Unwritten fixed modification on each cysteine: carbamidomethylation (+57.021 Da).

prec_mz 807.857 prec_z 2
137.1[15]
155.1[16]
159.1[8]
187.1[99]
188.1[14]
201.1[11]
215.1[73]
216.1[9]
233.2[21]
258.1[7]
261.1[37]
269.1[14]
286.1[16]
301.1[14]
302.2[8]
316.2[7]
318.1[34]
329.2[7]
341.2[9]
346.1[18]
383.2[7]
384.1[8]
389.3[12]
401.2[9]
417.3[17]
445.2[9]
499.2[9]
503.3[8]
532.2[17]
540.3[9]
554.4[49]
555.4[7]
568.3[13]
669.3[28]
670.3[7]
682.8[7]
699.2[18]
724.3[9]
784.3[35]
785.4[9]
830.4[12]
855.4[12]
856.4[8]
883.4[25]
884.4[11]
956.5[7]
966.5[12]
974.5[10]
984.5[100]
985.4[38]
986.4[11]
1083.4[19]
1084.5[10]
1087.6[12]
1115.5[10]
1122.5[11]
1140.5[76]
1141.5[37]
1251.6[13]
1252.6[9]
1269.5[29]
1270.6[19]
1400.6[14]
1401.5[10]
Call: DVMEGVTVDDHMMK(+8) - 0.99
Modifications: a heavy SILAC label on K14; Intensity explained: 71%; Cleavages seen: 12 of 13; Observed mass: 1613.699 Da
Fragment ions:
984.5,y8
187.1,a2
1140.5,y10
215.1,b2
554.4,y4
985.4,y8 13C
1141.5,y10 13C
784.3,y6
318.1,a3
1269.5,y11
669.3,y5
883.4,y7
1083.4,y9
1270.6,y11 13C
346.1,b3
417.3,y3
532.2,b5
286.1,y2
155.1,y1
137.1,y1-H2O
269.1,y2-NH3
1400.6,y12
1251.6,y11-H2O
966.5,y8-H2O
884.4,y7 13C
1122.5,y10-H2O
1084.5,y9 13C
1401.5,y12 13C
785.4,y6 13C
670.3,y5 13C
555.4,y4 13C
329.2,b3-NH3

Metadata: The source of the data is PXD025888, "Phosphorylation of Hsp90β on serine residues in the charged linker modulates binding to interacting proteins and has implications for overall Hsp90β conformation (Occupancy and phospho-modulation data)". The biological source of the sample is Homo sapiens. Note that the instrument was Orbitrap Fusion. Expect fragment mass errors of up to 0.5 m/z.